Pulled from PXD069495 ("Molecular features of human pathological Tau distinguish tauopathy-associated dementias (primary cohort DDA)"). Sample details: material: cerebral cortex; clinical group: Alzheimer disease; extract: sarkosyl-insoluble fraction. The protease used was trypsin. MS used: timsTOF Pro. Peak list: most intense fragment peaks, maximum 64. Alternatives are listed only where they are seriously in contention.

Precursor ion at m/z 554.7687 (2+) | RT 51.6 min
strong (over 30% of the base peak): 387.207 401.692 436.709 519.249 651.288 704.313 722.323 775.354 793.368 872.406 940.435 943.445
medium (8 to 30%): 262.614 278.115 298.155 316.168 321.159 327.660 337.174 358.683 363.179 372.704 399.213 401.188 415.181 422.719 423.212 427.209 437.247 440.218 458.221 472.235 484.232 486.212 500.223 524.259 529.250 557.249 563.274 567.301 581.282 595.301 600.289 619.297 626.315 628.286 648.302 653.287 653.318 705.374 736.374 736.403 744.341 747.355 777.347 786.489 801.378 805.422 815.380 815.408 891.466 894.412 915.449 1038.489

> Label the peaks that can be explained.
651.288 y6 | 722.323 y7 +A | 793.368 y8 +A | 940.435 y9 +F | 519.249 y10^2 +P | 316.168 b3 +APF | 387.207 b4 +A | 595.301 b6 +AH | 298.155 b6^2 | 815.380 b8 +GY | 872.406 b9 +G | 436.709 b9^2 | 943.445 b10 +A | 915.449 a10 | 278.115 internal-GYG | 427.209 internal-FAAH | 581.282 internal-PFAAHG

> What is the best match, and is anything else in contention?
APFAAHGYGAF - 0.99

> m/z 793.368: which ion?
m/z 793.368 corresponds to y8, i.e. the last 8 residues (AAHGYGAF), charge 1+.

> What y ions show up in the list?
y6, y7, y8, y9 and y10.